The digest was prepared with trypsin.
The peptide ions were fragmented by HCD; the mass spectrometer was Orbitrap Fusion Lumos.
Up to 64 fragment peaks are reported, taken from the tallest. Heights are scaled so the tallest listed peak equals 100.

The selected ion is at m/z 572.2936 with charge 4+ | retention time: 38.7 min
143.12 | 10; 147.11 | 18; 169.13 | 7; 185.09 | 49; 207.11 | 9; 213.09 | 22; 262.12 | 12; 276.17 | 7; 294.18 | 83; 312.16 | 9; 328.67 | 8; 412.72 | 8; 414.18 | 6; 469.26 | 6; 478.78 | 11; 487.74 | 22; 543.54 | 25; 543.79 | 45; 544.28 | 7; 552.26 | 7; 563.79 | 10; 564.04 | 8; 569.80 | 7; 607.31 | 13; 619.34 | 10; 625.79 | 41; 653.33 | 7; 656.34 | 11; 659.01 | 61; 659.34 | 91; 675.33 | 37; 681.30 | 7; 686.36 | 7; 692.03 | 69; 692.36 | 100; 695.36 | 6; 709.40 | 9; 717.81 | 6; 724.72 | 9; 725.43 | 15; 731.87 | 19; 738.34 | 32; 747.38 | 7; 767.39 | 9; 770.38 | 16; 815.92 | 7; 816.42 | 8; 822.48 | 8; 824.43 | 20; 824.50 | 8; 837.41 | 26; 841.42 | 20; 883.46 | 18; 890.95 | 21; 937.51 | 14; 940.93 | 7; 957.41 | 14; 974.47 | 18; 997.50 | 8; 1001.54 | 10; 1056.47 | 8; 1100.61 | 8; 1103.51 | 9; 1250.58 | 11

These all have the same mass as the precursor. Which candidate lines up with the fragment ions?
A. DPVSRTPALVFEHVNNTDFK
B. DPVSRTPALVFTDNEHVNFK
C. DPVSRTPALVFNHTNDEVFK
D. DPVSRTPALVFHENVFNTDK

Option A. Series b and y, matched ions: 25 for A, 21 for B, 21 for C and 21 for D.

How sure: very strong, 99%
Peak assignments:
147.11 y1
185.09 a2
213.09 b2
276.17 y2-H2O
294.18 y2
312.16 b3
328.67 b6++
412.72 b8++
414.18 internal-FEH
469.26 b9++
487.74 y8++
543.54 y19++++
543.79 y19++++ isotope
544.28 y14+++
552.26 y9++
625.79 y10++
656.34 b6
659.01 y17+++
659.34 y17+++ isotope
675.33 y11++
692.03 y18+++
692.36 y18+++ isotope
731.87 y12++
738.34 y6
767.39 y13++
815.92 y14++
816.42 y14++ isotope
824.43 b8
837.41 y7
937.51 b9
974.47 y8
1103.51 y9
1250.58 y10